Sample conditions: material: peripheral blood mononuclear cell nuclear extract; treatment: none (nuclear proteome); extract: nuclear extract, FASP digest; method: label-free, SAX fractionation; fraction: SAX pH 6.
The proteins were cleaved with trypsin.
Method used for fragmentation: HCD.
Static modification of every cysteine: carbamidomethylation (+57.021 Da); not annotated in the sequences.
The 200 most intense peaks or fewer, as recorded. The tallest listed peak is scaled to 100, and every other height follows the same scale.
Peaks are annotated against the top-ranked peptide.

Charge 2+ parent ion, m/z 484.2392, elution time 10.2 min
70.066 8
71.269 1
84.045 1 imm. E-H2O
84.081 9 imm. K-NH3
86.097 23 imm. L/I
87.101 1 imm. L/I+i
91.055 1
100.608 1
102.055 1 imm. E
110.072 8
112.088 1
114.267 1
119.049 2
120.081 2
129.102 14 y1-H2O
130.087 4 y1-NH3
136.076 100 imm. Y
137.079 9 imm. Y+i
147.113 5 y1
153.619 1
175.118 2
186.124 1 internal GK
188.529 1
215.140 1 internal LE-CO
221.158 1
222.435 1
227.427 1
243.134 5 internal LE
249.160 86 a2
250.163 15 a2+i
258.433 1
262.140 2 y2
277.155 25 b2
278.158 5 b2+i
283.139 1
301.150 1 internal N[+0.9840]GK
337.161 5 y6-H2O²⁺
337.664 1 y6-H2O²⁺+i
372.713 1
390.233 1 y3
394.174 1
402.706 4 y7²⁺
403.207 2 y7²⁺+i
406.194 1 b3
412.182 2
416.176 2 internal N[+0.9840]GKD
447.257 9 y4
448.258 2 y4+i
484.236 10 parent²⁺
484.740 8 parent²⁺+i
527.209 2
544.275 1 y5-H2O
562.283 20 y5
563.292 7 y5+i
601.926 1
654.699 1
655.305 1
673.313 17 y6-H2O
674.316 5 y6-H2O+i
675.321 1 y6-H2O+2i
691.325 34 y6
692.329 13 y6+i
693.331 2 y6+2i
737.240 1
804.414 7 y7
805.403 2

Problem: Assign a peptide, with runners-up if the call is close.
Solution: YLEN[+0.9840]GKDK
Conf.: confident, 99%